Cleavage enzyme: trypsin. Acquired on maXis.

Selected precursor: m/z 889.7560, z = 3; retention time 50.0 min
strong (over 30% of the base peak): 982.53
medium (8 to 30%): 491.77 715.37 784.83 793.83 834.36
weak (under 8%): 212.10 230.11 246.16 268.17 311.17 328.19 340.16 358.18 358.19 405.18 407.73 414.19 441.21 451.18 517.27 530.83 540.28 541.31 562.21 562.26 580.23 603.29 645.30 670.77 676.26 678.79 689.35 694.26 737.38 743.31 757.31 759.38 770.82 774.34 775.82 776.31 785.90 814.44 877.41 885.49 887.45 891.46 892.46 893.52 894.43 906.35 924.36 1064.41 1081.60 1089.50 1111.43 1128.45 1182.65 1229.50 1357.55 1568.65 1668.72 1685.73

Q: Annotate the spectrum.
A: 246.16 is y2, 517.27 is y5, 715.37 is y7, 358.19 is y7 2+, 814.44 is y8, 407.73 is y8 2+, 885.49 is y9, 982.53 is y10, 491.77 is y10 2+, 1081.60 is y11, 541.31 is y11 2+, 1182.65 is y12, 451.18 is b4, 580.23 is b5, 694.26 is b6, 924.36 is b8, 1128.45 is b10, 1229.50 is b11, 1357.55 is b12, 1685.73 is b15, 562.21 is b5-H2O, 676.26 is b6-H2O, 906.35 is b8-H2O, 1111.43 is b10-NH3, 1568.65 is b14-H2O, 1668.72 is b15-NH3, 212.10 is internal TQ-H2O, 230.11 is internal TQ, 268.17 is internal VPA, 340.16 is internal TQQ-H2O, 358.18 is internal TQQ

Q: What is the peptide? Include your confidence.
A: EGTYENTEGFTQQTVPAVPTVGDAR
Assignment confidence: almost certain, 99%

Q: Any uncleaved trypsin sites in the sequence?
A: No missed cleavages.

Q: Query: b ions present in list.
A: b4, b5, b6, b8, b10, b11, b12 and b15.